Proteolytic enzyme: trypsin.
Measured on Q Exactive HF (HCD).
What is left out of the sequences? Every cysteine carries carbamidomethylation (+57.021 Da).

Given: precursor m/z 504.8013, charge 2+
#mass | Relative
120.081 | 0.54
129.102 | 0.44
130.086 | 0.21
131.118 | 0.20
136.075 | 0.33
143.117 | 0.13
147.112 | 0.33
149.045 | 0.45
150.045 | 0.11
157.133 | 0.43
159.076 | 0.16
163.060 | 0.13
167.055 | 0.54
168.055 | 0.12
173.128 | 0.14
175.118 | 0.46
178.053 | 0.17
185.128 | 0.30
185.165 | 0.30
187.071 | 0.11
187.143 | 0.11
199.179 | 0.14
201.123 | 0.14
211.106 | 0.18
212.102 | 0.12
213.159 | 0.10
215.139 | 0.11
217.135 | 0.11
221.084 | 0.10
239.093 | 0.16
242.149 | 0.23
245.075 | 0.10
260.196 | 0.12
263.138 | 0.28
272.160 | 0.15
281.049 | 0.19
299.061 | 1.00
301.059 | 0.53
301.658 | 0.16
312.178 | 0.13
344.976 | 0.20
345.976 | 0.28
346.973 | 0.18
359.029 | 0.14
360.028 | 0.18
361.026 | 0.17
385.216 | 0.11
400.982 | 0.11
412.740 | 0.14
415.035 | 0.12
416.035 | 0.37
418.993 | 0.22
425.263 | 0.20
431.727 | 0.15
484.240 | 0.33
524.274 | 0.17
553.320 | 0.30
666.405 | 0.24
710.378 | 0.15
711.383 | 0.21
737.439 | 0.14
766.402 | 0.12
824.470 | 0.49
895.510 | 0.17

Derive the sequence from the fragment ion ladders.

The precursor m/z of 504.8013 at charge 2+ translates to a neutral mass of 1007.588 Da.

y series, C-terminal residue first, counted from water plus a proton (19.018):
y1 175.118: +156.100 = R
y2 312.178: +137.060 = H
y3 425.263: +113.085 = L/I
y4 553.320: +128.057 = Q
y5 666.405: +113.085 = L/I
y6 737.439: +71.034 = A
y7 824.470: +87.031 = S
y8 895.510: +71.040 = A
Interval from the last y ion to the full peptide (MH+): 113.09 = L/I

b ions: N-terminus first, starting mass one proton (1.007):
b2 185.128: +184.121 = a gap that may be A + L/I (this step gives no order)
b3 272.160: +87.032 = S

The peptide LASALQIHR is the match, with a theoretical mass of 1007.588 Da. Telling L from I takes more than these masses.

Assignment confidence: confident, 99%
Annotation:
157.133 → a2
175.118 → y1
185.128 → b2
272.160 → b3
312.178 → y2
412.740 → y7(2+)
425.263 → y3
553.320 → y4
666.405 → y5
737.439 → y6
824.470 → y7
895.510 → y8